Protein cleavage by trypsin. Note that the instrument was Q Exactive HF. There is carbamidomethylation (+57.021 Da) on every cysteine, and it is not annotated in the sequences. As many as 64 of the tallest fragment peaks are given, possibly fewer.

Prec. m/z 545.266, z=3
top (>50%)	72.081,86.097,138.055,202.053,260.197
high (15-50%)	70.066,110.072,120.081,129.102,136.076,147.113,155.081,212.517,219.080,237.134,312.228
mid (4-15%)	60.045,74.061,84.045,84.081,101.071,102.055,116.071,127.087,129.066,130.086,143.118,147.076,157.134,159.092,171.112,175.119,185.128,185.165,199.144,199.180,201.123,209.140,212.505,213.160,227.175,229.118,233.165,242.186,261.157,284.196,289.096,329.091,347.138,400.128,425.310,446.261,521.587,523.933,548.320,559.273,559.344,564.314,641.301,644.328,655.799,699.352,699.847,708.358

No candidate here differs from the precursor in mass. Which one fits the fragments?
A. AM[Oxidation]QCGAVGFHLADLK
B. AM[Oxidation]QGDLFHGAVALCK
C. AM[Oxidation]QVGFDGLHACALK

A, which is AM[Oxidation]QCGAVGFHLADLK. Tally of matched b and y ions: 10 for A, 6 for B and 8 for C.

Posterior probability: 0.99
What each peak is: 86.097 is L/I immonium | 260.197 is y2 | 72.081 is V immonium | 219.080 is b2 | 129.102 is y1-18 | 147.113 is y1 | 120.081 is F immonium | 155.081 is b2-64 | 110.072 is H immonium | 699.847 is y13-17^2 | 143.118 is int AV-28 | 101.071 is Q immonium | 84.081 is K-17 immonium | 289.096 is int QC | 171.112 is int AV | 347.138 is b3 | 74.061 is y1^2 | 523.933 is precursor-64^3 | 644.328 is y12^2 | 699.352 is y13-18^2 | 564.314 is y11^2 | 242.186 is y2-18 | 130.086 is y1-17 | 84.045 is Q-17 immonium | 185.128 is int LA | 201.123 is int DL-28 | 708.358 is y13^2 | 446.261 is y4 | 559.344 is y5 | 157.134 is int LA-28 | 521.587 is y14^3 | 229.118 is int DL | 129.066 is int GA